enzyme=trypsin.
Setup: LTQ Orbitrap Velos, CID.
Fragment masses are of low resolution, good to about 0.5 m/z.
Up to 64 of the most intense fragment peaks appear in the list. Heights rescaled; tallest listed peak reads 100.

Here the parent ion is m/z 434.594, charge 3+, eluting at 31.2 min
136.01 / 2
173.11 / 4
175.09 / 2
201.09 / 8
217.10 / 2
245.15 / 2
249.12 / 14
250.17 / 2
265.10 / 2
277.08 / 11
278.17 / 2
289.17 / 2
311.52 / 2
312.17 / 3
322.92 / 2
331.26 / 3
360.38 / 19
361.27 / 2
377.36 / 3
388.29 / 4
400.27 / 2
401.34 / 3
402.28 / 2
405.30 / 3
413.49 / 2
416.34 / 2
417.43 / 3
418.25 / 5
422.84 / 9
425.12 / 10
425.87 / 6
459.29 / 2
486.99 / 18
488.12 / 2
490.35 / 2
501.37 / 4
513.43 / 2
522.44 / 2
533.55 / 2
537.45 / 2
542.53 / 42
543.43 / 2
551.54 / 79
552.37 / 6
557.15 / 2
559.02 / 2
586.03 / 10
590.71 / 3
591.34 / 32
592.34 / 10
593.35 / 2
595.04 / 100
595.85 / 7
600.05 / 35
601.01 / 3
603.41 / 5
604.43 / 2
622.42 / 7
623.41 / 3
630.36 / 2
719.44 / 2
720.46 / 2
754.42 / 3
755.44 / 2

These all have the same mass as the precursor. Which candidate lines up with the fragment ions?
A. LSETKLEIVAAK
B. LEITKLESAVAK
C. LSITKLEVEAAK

Answer: A, LSETKLEIVAAK. Per candidate, the matched b and y ions number 11 for A, 5 for B and 7 for C.

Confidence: 99%
Assigned peaks:
  173.11 a2
  312.17 b3-H2O
  388.29 y4
  401.34 b7²⁺
  486.99 y9²⁺
  501.37 y5
  542.53 y10-H2O²⁺ or b10²⁺
  551.54 y10²⁺
  586.03 y11-H2O²⁺
  595.04 y11²⁺
  630.36 y6